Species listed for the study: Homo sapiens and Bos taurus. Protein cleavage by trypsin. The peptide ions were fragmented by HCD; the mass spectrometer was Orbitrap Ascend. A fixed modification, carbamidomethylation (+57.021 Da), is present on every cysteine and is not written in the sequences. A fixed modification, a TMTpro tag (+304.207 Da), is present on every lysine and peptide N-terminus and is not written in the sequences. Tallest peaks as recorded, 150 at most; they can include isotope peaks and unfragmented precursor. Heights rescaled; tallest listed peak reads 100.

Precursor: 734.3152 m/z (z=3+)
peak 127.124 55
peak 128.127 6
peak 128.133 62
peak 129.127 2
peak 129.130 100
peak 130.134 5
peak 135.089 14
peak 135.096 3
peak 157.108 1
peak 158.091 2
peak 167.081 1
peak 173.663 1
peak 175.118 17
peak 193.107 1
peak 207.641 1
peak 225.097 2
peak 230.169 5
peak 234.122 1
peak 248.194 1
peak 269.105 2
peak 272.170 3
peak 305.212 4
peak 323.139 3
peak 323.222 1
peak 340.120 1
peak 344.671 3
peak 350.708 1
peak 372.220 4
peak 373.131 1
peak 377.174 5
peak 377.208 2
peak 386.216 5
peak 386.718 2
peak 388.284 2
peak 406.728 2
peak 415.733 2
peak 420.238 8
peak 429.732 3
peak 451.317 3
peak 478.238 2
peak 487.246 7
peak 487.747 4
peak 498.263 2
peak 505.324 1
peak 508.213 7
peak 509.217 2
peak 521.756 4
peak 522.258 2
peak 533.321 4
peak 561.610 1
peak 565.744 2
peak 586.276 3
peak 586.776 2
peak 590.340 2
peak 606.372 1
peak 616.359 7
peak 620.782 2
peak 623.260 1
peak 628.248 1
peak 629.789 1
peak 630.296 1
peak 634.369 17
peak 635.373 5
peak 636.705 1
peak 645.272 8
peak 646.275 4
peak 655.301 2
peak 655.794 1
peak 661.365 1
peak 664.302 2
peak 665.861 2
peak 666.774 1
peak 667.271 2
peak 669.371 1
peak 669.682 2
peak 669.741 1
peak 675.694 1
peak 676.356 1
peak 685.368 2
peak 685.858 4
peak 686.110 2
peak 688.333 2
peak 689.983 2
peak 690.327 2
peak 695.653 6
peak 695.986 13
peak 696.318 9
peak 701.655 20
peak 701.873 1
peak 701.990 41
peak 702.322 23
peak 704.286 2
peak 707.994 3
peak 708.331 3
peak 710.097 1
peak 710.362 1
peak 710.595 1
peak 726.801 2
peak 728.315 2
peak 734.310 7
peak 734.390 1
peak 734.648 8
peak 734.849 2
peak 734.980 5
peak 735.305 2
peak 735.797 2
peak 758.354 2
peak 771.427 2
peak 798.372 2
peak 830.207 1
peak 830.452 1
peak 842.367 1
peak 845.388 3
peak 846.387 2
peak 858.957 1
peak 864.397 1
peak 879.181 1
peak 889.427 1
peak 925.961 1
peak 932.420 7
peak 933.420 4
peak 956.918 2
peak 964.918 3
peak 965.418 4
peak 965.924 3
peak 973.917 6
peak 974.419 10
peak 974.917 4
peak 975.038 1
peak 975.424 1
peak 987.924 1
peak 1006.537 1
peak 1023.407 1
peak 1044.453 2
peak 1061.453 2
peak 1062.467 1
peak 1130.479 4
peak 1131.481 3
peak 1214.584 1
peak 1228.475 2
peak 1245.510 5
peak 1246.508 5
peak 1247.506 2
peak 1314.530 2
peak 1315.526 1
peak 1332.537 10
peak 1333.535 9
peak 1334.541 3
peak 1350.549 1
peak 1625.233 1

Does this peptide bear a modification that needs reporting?
Yes, the peptide carries phosphorylation on S7.

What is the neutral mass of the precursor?
Subtract 1.00728 from the m/z and multiply the result by 3: 2199.924 Da.

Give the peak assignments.
175.118 = y1 +R, 377.174 = y3 +SD, 508.213 = y4 +M, 645.272 = y5 +H, 323.139 = y5²⁺, 758.354 = y6 +L, 845.388 = y7 +S, 932.420 = y8 +S, 1061.453 = y9 +E, 420.238 = b1 +D, 533.321 = b2 +L, 634.369 = b3 +T, 771.427 = b4 +H, 386.216 = b4²⁺, 429.732 = b5²⁺ +S, 487.246 = b6²⁺ +D, 157.108 = y1-H2O, 158.091 = y1-NH3, 628.248 = y5-NH3, 1130.479 = y10-H3PO4, 565.744 = y10-H3PO4²⁺, 1245.510 = y11-H3PO4, 623.260 = y11-H3PO4²⁺, 1332.537 = y12-H3PO4, 666.774 = y12-H3PO4²⁺, 842.367 = y15-H3PO4²⁺, 616.359 = b3-H2O, 377.208 = b4-H2O²⁺, 478.238 = b6-H2O²⁺, 521.756 = b7-H3PO4²⁺, 586.276 = b8-H3PO4²⁺, 629.789 = b9-H3PO4²⁺, 798.372 = b12-H3PO4²⁺, 964.918 = b15-H3PO4²⁺, 505.324 = a2, 606.372 = a3, 701.655 = prec-H3PO4³⁺, 728.315 = prec-H2O³⁺, 225.097 = int HS, 269.105 = int HM, 340.120 = int HSD, 305.212 = whole tag, 127.124 = reporter ion, 128.127 = reporter ion, 128.133 = reporter ion, 129.127 = reporter ion, 129.130 = reporter ion, 130.134 = reporter ion, 386.718 = b4²⁺ M+1, 487.747 = b6²⁺ M+1, 509.217 = y4 M+1, 522.258 = b7-H3PO4²⁺ M+1, 586.776 = b8-H3PO4²⁺ M+1, 630.296 = b9-H3PO4²⁺ M+1, 635.373 = b3 M+1, 646.275 = y5 M+1, 667.271 = y12-H3PO4²⁺ M+1, 701.990 = prec-H3PO4³⁺ M+1, 702.322 = prec-H3PO4³⁺ M+2, 846.387 = y7 M+1, 933.420 = y8 M+1, 965.418 = b15-H3PO4²⁺ M+1, 965.924 = b15-H3PO4²⁺ M+2, 1131.481 = y10-H3PO4 M+1, 1246.508 = y11-H3PO4 M+1, 1247.506 = y11-H3PO4 M+2, 1333.535 = y12-H3PO4 M+1, 1334.541 = y12-H3PO4 M+2

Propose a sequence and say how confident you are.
{"DLTHSDS[+79.9663]ESSLHMSDR": 0.99}

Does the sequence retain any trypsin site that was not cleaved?
None present.

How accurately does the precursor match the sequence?
The theoretical m/z is 734.3216, which gives an error of -8.7 ppm.